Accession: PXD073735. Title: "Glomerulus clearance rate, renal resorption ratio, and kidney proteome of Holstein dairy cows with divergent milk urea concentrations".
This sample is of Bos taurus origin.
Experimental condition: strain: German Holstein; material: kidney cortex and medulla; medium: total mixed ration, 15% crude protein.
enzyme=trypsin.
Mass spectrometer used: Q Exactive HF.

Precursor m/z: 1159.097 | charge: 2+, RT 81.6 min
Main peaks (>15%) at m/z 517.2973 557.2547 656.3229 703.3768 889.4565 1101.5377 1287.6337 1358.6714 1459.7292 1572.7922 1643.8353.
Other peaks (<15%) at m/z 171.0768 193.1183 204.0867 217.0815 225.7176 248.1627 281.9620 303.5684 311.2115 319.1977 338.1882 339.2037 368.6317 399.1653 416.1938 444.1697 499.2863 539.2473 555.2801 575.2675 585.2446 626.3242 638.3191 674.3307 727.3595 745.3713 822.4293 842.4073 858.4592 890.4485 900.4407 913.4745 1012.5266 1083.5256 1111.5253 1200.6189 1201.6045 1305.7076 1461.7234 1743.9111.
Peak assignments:
ion	m/z
y2	248.16
y3	319.20
y5	517.30
y6	703.38
y7	889.46
y9	1101.54
y10	1200.62
y11	1287.63
y12	1358.67
y13	1459.73
y14	1572.79
y15	1643.84
y15(2+)	822.43
b6	575.27
b7	674.33
b8	745.37
b9	858.46
y5-H2O	499.29
y9-H2O	1083.53
b2-H2O	171.08
b5-H2O	444.17
b6-H2O	557.25
b7-H2O	656.32
b8-H2O	727.36
b11-H2O	1012.53
int SE	217.08
int PDW	399.17
int PDWW	585.24
Rank 1: TSESGLVALTASVPDWWPTATK, highly likely
PTMs: none; Calculated mass: 2316.1638 Da; Bonds covered: 13 of 21; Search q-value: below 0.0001; Neutral mass: 2316.179 Da; Stretches of unproven order: T1-L6, P14-D15, P18-T19, T21-K22